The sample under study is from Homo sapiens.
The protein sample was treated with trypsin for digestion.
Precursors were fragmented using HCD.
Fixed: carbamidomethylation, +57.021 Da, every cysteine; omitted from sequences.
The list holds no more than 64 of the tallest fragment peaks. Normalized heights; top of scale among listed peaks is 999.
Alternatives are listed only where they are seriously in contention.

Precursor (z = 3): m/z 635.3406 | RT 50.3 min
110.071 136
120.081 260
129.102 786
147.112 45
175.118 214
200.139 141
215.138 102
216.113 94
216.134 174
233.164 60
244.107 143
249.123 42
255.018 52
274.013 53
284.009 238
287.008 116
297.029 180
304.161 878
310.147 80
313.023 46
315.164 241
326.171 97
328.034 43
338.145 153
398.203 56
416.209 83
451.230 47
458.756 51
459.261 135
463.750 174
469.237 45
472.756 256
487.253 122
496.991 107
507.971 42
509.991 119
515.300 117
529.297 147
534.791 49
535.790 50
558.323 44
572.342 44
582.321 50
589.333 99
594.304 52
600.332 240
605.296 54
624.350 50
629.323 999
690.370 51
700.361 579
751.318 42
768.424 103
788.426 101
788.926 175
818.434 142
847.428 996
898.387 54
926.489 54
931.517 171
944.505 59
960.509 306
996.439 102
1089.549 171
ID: (ac)-SAKSAISKEIFAPLDER (99%)
Molecular formula: C84H138N22O28
Theoretical neutral mass: 1903.0051 Da
Precursor mass error: -2.7 ppm
Explained intensity: 62%
Source protein: Syntaxin-binding protein 6 (STXBP6, Q8NFX7)
Position in protein: 2-18
Peak assignments: 120.08 (F immonium), 175.12 (y1), 200.14 (internal-AK), 216.13 (internal-KS), 304.16 (y2), 315.16 (y5++), 326.17 (internal-PLD), 398.20 (b4-H2O), 416.21 (b4), 463.75 (b9-H2O++), 469.24 (b5-H2O), 472.76 (b9++), 487.25 (b5), 529.30 (b10++), 572.34 (a6), 582.32 (b6-H2O), 600.33 (b6), 629.32 (y5), 700.36 (y6), 788.43 (y14++), 788.93 (y14++ isotope), 847.43 (y7), 926.49 (b9-H2O), 944.51 (b9), 960.51 (y8), 1089.55 (y9)